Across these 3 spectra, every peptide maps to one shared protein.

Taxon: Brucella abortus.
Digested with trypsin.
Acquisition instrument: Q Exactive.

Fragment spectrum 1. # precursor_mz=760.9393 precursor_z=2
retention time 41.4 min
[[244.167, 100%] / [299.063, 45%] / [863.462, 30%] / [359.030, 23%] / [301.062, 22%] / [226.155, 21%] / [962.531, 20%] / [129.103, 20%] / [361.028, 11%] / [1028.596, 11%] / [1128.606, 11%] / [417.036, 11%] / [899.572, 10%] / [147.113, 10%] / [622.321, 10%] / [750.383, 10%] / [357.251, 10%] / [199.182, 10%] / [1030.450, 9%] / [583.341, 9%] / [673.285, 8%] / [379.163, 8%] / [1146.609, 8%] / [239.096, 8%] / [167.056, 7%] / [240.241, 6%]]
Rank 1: LIEHEQIVTTLPK
Certainty: 0.99
Assigned peaks: 129.103 -> y1-H2O, 147.113 -> y1, 199.182 -> a2, 226.155 -> y2-H2O, 244.167 -> y2, 357.251 -> y3, 583.341 -> y10²⁺, 622.321 -> b5, 750.383 -> b6, 863.462 -> b7, 899.572 -> y8, 962.531 -> b8, 1028.596 -> y9, 1146.609 -> b10-H2O

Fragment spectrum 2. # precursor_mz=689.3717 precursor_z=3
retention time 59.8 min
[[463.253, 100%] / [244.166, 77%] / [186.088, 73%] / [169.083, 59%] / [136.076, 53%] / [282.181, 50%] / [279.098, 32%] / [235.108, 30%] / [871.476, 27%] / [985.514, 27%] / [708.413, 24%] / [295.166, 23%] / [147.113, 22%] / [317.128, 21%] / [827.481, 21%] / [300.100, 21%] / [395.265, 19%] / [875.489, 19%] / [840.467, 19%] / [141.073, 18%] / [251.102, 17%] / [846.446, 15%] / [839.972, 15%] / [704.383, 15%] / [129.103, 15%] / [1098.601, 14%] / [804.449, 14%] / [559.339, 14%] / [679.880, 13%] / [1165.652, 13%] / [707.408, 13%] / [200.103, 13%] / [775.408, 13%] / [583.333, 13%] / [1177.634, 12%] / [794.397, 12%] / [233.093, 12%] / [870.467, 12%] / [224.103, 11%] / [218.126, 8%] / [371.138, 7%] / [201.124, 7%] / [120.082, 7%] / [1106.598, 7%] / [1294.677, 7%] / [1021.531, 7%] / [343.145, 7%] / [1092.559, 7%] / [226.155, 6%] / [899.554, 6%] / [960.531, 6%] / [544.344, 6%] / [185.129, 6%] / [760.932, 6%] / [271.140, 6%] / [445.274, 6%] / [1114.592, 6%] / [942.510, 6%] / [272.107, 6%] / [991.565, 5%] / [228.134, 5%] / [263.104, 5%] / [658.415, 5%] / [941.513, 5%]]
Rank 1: ANMAASLIEHEQIVTTLPK
Certainty: 0.99
Assigned peaks: 129.103 -> y1-H2O, 147.113 -> y1, 186.088 -> b2, 226.155 -> y2-H2O, 244.166 -> y2, 300.100 -> b3-NH3, 317.128 -> b3, 371.138 -> b4-NH3, 559.339 -> y5, 583.333 -> y10²⁺, 658.415 -> y6, 704.383 -> y12²⁺, 760.932 -> y13²⁺, 804.449 -> y14²⁺, 839.972 -> y15²⁺, 840.467 -> y15²⁺ 13C, 875.489 -> y16²⁺, 899.554 -> y8, 1165.652 -> y10, 1294.677 -> y11

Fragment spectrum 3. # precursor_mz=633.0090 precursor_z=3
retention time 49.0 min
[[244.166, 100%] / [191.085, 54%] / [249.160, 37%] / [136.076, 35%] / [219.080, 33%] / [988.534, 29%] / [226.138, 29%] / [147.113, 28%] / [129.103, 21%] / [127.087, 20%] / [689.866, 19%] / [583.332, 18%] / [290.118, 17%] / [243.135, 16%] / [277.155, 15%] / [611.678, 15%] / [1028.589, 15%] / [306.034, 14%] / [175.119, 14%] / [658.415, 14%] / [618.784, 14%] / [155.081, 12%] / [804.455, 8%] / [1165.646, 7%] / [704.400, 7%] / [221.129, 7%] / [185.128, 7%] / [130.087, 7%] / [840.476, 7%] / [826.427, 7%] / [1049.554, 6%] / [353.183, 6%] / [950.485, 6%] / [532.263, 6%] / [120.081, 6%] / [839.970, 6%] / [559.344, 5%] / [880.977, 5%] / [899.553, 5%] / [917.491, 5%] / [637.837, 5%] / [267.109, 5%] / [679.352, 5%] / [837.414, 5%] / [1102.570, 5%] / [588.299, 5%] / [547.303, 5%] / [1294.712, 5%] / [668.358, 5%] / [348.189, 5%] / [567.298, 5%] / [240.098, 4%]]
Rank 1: M(+15.99)AASLIEHEQIVTTLPK
Certainty: 0.99
Assigned peaks: 129.103 -> y1-H2O, 130.087 -> y1-NH3, 147.113 -> y1, 155.081 -> b2-CH4SO, 191.085 -> a2, 219.080 -> b2, 243.135 -> int IE, 244.166 -> y2, 267.109 -> int EH, 290.118 -> b3, 559.344 -> y5, 583.332 -> y10²⁺, 611.678 -> p-CH4SO³⁺, 658.415 -> y6, 668.358 -> b7-CH4SO, 704.400 -> y12²⁺, 804.455 -> y14²⁺, 839.970 -> y15²⁺, 840.476 -> y15²⁺ 13C, 899.553 -> y8, 1028.589 -> y9, 1165.646 -> y10, 1294.712 -> y11

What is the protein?
Large ribosomal subunit protein bL17 (rplQ, Q57CT3).

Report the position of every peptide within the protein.
ANMAASLIEHEQIVTTLPK (22-40), MAASLIEHEQIVTTLPK (24-40), LIEHEQIVTTLPK (28-40).

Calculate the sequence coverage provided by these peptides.
13%, that is 19 of 142 residues.